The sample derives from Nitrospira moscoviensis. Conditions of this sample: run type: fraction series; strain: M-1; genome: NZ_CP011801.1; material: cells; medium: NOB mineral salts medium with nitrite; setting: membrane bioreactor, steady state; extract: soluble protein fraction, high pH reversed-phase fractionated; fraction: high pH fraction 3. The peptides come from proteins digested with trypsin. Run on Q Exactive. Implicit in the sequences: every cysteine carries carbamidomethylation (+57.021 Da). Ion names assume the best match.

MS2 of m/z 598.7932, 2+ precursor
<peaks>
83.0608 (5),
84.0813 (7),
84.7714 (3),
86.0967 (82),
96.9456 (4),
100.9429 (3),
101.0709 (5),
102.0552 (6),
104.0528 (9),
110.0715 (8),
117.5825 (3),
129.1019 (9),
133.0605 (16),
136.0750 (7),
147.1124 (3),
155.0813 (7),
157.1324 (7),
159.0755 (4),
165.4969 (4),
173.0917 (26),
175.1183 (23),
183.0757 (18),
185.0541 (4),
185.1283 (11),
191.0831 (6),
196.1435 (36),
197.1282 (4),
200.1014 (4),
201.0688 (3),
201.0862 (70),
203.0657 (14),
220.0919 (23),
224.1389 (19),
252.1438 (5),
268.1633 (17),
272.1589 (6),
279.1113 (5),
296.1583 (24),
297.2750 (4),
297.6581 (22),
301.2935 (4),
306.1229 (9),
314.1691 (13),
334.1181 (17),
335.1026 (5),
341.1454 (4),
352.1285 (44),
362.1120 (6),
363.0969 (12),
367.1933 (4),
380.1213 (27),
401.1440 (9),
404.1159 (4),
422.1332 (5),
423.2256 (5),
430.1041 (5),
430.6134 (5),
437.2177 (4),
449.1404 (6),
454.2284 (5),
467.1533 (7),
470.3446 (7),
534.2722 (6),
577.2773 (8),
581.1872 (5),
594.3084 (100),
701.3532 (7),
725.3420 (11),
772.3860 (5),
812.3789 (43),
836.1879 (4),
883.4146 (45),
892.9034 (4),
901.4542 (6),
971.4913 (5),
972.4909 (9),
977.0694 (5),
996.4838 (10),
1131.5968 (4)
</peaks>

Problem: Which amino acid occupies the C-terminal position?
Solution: Arginine, symbol R.

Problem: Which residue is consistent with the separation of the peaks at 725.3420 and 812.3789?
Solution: Spacing 87.0369 -> serine (S), residue mass 87.0320.

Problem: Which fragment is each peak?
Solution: imm(L/I) at 86.10, imm(Q) at 101.07, a1 at 102.06, imm(M) at 104.05, imm(H) at 110.07, internal PG at 155.08, internal AI-CO at 157.13, internal AS at 159.08, a2 at 173.09, y1 at 175.12, b2-H2O at 183.08, internal AI at 185.13, b2 at 201.09, internal IAS at 272.16, b3-H2O at 296.16, y5^2+ at 297.66, b3 at 314.17, b4-H2O at 367.19, b5-H2O at 454.23, y10^2+ at 534.27, y5-NH3 at 577.28, y5 at 594.31, y6 at 725.34, y7 at 812.38, y8 at 883.41

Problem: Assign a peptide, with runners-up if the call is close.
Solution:
1) EAIASMPGQHR (99%)

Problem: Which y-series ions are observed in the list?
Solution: y1, y5, y6, y7, y8 and y10.

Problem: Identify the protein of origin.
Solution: Delta-aminolevulinic acid dehydratase (hemB, A0A0K2GB49), residues 45 to 55.

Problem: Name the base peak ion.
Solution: The identity of the m/z 594.3084 peak is y5: the last 5 residues (PGQHR), charge 1+.